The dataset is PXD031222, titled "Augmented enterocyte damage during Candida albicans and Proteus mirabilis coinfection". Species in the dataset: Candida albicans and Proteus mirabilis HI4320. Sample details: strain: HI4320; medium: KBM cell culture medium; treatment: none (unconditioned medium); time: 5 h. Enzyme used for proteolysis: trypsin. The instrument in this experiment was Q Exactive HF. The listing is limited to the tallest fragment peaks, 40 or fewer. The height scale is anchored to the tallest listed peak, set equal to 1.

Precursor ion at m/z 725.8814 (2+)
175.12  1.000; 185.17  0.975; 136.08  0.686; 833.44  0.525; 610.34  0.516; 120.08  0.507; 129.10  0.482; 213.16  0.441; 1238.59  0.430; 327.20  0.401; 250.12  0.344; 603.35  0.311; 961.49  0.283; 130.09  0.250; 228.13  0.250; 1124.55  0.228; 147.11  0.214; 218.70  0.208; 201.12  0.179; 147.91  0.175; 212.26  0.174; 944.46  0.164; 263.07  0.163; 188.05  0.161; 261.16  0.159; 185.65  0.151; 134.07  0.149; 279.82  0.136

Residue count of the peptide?
Length: 12 residues.

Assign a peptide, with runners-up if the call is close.
VINYQTESIVER, probability 99%

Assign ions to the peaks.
{"y1": 175.12, "y5": 603.35, "y7": 833.44, "y8": 961.49, "y9": 1124.55, "y10": 1238.59, "b2": 213.16, "b3": 327.20, "y8-NH3": 944.46, "a2": 185.17, "SI internal": 201.12, "IN internal": 228.13, "immonium Y": 136.08}

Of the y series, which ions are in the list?
y1, y5, y7, y8, y9 and y10.